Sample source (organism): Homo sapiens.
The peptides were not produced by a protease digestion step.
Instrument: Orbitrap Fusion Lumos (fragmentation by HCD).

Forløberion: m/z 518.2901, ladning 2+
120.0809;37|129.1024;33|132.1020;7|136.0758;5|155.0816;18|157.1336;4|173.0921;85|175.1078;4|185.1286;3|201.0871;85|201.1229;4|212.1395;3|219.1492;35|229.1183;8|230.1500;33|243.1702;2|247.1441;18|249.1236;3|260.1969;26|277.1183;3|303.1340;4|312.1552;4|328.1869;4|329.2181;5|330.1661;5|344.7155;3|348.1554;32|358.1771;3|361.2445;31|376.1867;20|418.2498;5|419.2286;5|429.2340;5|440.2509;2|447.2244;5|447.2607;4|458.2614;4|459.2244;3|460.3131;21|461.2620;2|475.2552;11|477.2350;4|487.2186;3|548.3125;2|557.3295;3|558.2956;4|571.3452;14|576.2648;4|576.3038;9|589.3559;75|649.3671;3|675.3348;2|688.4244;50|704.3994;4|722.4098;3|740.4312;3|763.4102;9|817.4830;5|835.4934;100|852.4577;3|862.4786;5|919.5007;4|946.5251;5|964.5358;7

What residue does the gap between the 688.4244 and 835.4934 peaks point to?
The difference is 147.0690, which corresponds to phenylalanine (F), residue mass 147.0684.

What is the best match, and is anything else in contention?
* AEFVEVTKL	0.99

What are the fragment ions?
- 835.4934: y7
- 173.0921: a2
- 201.0871: b2
- 589.3559: y5
- 688.4244: y6
- 120.0809: imm. F
- 219.1492: internal-FV-CO
- 230.1500: internal-TK
- 348.1554: b3
- 361.2445: y3
- 260.1969: y2
- 460.3131: y4
- 376.1867: internal-EFV
- 247.1441: internal-FV
- 571.3452: y5-H2O
- 475.2552: internal-FVEV
- 229.1183: internal-VE
- 132.1020: y1
- 964.5358: y8
- 447.2244: b4
- 429.2340: internal-VEVT
- 419.2286: a4
- 946.5251: y8-H2O
- 418.2498: y7++
- 330.1661: internal-EVT
- 817.4830: y7-H2O
- 329.2181: internal-VTK
- 201.1229: internal-VT
- 328.1869: internal-VEV
- 458.2614: internal-EVTK
- 312.1552: internal-EVT-H2O
- 576.2648: b5
- 212.1395: internal-TK-H2O
- 358.1771: internal-EFV-H2O
- 277.1183: internal-EF
- 344.7155: y6++
- 249.1236: internal-EF-CO
- 675.3348: b6
- 243.1702: y2-NH3

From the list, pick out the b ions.
b2, b3, b4, b5 and b6.

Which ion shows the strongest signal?
The signal at m/z 835.4934 is annotated y7: the last 7 residues (FVEVTKL), charge 1+.

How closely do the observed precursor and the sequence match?
Calc. m/z 518.2897, error +0.8 ppm.

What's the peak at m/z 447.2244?
The ion at m/z 447.2244 is b4, corresponding to the first 4 residues (AEFV), charge 1+.